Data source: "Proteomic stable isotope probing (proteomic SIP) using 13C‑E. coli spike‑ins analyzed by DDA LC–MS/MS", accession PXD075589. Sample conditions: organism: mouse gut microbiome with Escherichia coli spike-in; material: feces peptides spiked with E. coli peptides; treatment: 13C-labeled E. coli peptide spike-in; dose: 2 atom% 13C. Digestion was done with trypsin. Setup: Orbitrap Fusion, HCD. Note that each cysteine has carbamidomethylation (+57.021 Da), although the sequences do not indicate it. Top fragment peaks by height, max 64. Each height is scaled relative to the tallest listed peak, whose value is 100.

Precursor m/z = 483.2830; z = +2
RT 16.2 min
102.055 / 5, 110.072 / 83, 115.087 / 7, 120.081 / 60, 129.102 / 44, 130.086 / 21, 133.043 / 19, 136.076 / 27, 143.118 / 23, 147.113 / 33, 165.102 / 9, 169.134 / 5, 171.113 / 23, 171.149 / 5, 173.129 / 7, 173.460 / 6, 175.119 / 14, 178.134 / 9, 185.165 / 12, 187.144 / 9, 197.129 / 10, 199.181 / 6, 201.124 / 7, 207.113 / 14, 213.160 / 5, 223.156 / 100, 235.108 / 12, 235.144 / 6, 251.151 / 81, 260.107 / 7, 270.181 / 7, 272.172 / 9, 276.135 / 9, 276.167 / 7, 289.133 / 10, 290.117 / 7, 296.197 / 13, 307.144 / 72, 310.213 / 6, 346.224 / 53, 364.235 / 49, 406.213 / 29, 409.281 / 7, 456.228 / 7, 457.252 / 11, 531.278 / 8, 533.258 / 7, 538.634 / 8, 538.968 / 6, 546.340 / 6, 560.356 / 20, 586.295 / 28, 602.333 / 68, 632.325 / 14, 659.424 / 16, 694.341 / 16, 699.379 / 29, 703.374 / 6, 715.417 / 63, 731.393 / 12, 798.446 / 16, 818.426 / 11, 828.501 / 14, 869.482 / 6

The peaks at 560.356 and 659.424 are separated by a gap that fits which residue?
Taking the difference yields 99.068, in agreement with valine (V), residue mass 99.068.

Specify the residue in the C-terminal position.
That is lysine (K).

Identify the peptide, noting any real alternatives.
- HIIPVVCK (near certain, 99%)

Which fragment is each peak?
imm(H) 110.072
y1-H2O 129.102
y1-NH3 130.086
imm(C(cam)) 133.043
y1 147.113
internal-PV-CO 169.134
internal-PV 197.129
a2 223.156
b2 251.151
internal-VC 260.107
y2-H2O 289.133
y2-NH3 290.117
internal-PVV 296.197
y2 307.144
internal-IPV 310.213
b3-H2O 346.224
b3 364.235
y3 406.213
internal-IPVV 409.281
internal-PVVC 456.228
b5 560.356
y5 602.333
b6 659.424
y6 715.417
y7 828.501

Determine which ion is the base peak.
That peak, m/z 223.156, is a2: the first 2 residues (HI), charge 1+, minus CO.

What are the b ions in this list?
b2, b3, b5 and b6.